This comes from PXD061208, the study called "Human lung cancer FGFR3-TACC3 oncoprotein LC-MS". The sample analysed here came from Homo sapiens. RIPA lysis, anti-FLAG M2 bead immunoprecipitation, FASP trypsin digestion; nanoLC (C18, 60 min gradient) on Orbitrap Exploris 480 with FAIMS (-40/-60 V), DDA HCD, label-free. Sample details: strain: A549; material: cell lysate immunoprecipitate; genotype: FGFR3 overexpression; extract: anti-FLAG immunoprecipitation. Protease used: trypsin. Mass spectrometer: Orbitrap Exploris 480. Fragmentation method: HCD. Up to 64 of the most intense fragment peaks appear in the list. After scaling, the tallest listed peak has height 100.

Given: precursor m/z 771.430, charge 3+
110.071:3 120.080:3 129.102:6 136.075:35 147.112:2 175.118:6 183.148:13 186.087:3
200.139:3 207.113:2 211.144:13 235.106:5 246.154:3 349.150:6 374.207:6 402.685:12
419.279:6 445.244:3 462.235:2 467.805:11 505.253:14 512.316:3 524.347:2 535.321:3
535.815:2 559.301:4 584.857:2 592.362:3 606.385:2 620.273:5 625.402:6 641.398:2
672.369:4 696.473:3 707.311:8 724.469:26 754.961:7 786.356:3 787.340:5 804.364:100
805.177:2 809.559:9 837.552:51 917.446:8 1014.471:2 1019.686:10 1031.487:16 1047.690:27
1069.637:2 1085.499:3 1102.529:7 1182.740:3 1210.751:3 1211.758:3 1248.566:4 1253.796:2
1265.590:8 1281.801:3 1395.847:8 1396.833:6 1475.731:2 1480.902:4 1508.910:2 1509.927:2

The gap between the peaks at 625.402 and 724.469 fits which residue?
The match is valine (V): gap 99.067, residue mass 99.068.

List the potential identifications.
IRELLVLPIYANLPSDMQAR (99%)

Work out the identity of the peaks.
immonium Y = 136.075, y1 = 175.118, internal LP-CO = 183.148, internal AN = 186.087, internal YA-CO = 207.113, internal LP = 211.144, internal YA = 235.106, y2 = 246.154, internal YAN = 349.150, internal PIY = 374.207, y7 2+ = 402.685, b7 2+ = 419.279, internal PIYA = 445.244, internal IYAN = 462.235, b8 2+ = 467.805, y4 = 505.253, b4 = 512.316, b9 2+ = 524.347, y5 = 620.273, b5 = 625.402, b11 2+ = 641.398, internal PIYANL = 672.369, a6 = 696.473, y6 = 707.311, b6 = 724.469, b13 2+ = 754.961, y7-H2O = 786.356, y7-NH3 = 787.340, y7 = 804.364, a7 = 809.559, b7 = 837.552, y8 = 917.446, y9-NH3 = 1014.471, a9 = 1019.686, y9 = 1031.487, b9 = 1047.690, y10-NH3 = 1085.499, y10 = 1102.529, b10 = 1210.751, b10 M+1 = 1211.758, y11-NH3 = 1248.566, y11 = 1265.590, y13 = 1475.731, b13 = 1508.910